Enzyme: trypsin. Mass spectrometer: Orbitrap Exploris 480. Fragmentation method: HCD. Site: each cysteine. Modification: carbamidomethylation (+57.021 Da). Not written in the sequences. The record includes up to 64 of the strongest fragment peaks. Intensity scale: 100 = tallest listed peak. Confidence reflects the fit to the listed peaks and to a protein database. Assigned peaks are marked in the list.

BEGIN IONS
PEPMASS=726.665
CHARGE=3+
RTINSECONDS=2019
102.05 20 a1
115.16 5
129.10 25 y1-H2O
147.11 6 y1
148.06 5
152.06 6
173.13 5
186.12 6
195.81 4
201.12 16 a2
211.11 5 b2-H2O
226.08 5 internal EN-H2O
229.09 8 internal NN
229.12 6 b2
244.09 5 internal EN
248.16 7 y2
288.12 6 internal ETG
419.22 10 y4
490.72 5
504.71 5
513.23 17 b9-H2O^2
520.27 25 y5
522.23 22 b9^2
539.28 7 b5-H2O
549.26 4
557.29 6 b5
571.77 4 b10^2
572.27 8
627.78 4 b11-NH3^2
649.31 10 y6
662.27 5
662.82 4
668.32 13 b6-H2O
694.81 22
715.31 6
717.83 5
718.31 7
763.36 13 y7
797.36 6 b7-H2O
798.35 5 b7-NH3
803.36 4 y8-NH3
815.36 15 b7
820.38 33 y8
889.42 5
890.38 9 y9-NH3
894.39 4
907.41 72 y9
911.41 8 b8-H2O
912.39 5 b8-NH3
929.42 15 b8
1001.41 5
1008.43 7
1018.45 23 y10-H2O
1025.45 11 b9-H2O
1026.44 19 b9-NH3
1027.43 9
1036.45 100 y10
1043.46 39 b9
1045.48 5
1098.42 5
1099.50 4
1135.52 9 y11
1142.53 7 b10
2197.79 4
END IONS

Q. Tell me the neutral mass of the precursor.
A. First m/z − 1.00728, then × 3: 2176.973 Da.

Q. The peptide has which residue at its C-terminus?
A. Lysine, i.e. K.

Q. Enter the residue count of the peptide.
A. 20 residues long.

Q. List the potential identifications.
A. EVKAEEENNVESGNETGNTK
Reliability: 99%

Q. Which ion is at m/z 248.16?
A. The annotation at m/z 248.16 is y2, which stands for the last 2 residues (TK), charge 1+.

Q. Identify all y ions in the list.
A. y1, y2, y4, y5, y6, y7, y8, y9, y10 and y11.

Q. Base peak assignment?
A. That peak, m/z 1036.45, is y10: the last 10 residues (ESGNETGNTK), charge 1+.

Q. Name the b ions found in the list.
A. b2, b5, b7, b8, b9 and b10.